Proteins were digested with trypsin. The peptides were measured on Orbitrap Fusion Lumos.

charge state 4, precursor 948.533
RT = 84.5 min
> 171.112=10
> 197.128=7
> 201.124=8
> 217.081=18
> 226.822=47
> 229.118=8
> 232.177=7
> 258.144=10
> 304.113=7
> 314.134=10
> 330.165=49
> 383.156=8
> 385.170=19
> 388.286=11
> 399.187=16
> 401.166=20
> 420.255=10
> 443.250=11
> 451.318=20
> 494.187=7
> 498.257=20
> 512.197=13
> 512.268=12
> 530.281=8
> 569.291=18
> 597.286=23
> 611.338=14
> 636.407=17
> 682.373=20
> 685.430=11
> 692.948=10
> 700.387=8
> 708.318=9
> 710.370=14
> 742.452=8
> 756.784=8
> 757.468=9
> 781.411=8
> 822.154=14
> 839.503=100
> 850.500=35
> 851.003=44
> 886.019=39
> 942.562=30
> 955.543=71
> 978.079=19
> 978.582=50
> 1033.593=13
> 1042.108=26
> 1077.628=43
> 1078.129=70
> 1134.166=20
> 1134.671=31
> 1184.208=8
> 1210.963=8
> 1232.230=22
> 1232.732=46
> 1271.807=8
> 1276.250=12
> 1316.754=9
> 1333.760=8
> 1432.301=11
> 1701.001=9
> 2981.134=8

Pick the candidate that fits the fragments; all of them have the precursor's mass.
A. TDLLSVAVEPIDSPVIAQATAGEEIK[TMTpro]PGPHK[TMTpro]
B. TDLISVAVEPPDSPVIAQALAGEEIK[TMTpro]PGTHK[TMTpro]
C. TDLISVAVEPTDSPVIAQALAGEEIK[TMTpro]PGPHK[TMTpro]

Answer C: TDLISVAVEPTDSPVIAQALAGEEIK[TMTpro]PGPHK[TMTpro].

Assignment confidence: 99%
Explained peaks: 171.11 = VA internal | 197.13 = PV internal | 201.12 = IS internal | 217.08 = b2 | 229.12 = DL internal | 258.14 = SVA internal | 304.11 = TDS internal | 314.13 = PTD internal | 330.17 = b3 | 399.19 = DSPV internal | 401.17 = PTDS internal | 420.26 = y5^2 | 443.25 = b4 | 451.32 = y1 | 512.27 = b5-H2O | 530.28 = b5 | 597.29 = PTDSPV internal | 611.34 = b6-H2O | 636.41 = y6^2 | 682.37 = b7-H2O | 685.43 = y3 | 692.95 = y7^2 | 700.39 = b7 | 742.45 = y4 | 757.47 = y8^2 | 839.50 = y5 | 850.50 = y10^2 | 851.00 = y10^2 M+1 | 886.02 = y11^2 | 942.56 = y12^2 | 978.08 = y13^2 | 1033.59 = y14-NH3^2 | 1042.11 = y14^2 | 1077.63 = y15^2 | 1078.13 = y15^2 M+1 | 1134.17 = y16^2 | 1134.67 = y16^2 M+1 | 1232.23 = y18^2 | 1232.73 = y18^2 M+1 | 1271.81 = y6 | 1432.30 = y22^2